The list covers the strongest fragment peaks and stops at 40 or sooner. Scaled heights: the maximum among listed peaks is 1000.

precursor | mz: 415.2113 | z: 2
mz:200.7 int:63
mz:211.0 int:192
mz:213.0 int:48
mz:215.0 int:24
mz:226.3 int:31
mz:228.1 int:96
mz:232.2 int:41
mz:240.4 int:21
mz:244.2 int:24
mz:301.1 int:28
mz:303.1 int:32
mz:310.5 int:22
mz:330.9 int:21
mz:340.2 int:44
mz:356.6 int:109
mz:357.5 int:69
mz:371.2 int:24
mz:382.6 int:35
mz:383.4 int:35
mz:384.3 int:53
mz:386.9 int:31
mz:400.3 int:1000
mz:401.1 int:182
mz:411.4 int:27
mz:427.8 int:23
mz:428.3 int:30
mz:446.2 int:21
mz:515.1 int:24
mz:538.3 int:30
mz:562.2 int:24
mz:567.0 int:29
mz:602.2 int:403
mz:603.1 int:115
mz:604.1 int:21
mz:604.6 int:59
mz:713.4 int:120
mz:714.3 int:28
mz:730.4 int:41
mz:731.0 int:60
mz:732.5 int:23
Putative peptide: VQSDPAGR, probability 0.99
Molecular formula: C33H56N12O13
Calculated monoisotopic mass: 828.4090 Da
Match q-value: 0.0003
Observed mass: 828.408 Da
Residues whose order the peaks leave open: G7-R8
Ion assignments: 232.2 = y2; 303.1 = y3; 400.3 = y4; 515.1 = y5; 602.2 = y6; 730.4 = y7; 228.1 = b2; 713.4 = y7-NH3; 356.6 = y7-H2O++; 211.0 = b2-NH3; 401.1 = y4 isotope; 603.1 = y6 isotope; 714.3 = y7-NH3 isotope

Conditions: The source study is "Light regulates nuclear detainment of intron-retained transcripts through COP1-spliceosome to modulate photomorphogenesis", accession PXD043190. This one is from Arabidopsis thaliana. Conditions of this sample: genotype: DCS5 overexpression (YFP tag); treatment: immunoprecipitation bait DCS5 (YFP tag). Proteolysis: trypsin. Which instrument and fragmentation? Orbitrap Fusion and HCD. Fragment masses are of low resolution, good to about 0.5 m/z.